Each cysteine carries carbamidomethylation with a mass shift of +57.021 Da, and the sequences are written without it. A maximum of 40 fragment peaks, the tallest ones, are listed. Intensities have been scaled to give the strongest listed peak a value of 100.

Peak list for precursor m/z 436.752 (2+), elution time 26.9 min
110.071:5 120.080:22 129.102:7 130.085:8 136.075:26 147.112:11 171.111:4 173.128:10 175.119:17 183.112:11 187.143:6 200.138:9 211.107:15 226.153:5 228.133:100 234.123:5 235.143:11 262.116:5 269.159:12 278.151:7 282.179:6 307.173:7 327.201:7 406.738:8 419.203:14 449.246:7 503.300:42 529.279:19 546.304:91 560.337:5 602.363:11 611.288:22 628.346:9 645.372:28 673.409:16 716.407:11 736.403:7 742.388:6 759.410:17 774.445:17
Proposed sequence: LNVPK[+43.0058]MK
Match probability: 0.90
Modifications: carbamylation on K5
Matched intensity: 54%
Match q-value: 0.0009
From protein: Neuroblast differentiation-associated protein AHNAK (AHNAK, Q09666)
Residues: 429-435
Measured neutral mass: 871.489 Da
Order not shown by the fragments: P4-K5
Ion assignments:
y1-H2O 129.102
y1-NH3 130.085
y1 147.112
a2 200.138
b2-NH3 211.107
b2 228.133
internal PK[+43.0058] 269.159
y2 278.151
b3 327.201
y4-NH3 529.279
y4 546.304
y5-NH3 628.346
y5 645.372
y6-NH3 742.388
y6 759.410

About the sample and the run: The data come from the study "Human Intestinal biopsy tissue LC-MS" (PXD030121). Taxon: Homo sapiens. Sample details: material: colon biopsy tissue; clinical group: severe ulcerative colitis; treatment: none (no infliximab history). Proteins were digested with trypsin. Instrument: Orbitrap Exploris 480 (fragmentation by HCD).